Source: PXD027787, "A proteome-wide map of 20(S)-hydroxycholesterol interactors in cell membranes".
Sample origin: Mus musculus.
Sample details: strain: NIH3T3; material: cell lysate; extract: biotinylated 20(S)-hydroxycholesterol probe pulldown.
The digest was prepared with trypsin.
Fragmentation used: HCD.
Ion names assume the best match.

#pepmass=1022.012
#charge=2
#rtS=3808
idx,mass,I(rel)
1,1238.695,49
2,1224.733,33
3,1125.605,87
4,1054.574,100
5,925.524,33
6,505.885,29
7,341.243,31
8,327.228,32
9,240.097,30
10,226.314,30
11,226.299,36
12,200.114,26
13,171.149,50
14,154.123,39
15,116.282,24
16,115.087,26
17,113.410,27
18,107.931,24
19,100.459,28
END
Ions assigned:
b1 200.11
b8 925.52
b9 1054.57
b10 1125.61
b11 1238.70
Peptide candidates:
- (+43.01)-RTPMGLLLEALGQEQEAGS	0.35
Measured neutral mass: 2042.009 Da